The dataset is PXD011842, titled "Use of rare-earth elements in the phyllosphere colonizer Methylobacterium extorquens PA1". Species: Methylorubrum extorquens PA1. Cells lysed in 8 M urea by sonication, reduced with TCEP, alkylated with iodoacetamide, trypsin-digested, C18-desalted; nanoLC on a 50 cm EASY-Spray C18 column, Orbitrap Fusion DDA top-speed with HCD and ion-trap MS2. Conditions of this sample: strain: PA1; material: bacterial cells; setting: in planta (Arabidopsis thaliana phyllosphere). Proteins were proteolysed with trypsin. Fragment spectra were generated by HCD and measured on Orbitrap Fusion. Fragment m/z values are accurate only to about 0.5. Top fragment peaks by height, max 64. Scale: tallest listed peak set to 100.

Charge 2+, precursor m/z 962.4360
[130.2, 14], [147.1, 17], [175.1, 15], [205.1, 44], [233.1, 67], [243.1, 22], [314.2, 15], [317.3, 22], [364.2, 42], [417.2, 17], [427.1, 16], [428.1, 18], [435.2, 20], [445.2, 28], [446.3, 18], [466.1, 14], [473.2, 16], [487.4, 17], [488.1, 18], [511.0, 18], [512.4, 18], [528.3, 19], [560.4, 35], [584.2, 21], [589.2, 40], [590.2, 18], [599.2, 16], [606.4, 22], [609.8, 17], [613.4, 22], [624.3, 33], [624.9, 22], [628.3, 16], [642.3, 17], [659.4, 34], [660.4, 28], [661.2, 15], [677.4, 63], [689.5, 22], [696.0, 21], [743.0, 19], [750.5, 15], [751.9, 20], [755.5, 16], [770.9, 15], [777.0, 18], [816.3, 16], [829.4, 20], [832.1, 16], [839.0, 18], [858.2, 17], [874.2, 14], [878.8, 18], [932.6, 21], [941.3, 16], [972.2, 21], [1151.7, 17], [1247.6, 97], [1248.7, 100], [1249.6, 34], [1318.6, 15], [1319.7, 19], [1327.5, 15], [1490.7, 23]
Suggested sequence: TMMAGNAPC[Carbamidomethyl]STIENEGLK (prob. 0.99)
Modified residues: carbamidomethylation on C9
Elemental formula: C77H130N22O29S3
Monoisotopic mass: 1922.8536 Da
Intensity explained: 37%
Cleavages seen: 10 of 17
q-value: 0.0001
Observed mass: 1922.857 Da
Order taken from the database: T1-M2, G5-N6, P8-I12, G16-L17
Marked peaks: 147.1 = y1; 317.3 = y3; 446.3 = y4; 560.4 = y5; 689.5 = y6; 1247.6 = y11; 624.3 = y11++; 1318.6 = y12; 233.1 = b2; 364.2 = b3; 435.2 = b4; 606.4 = b6; 677.4 = b7; 130.2 = y1-NH3; 417.2 = b4-H2O; 659.4 = b7-H2O; 205.1 = a2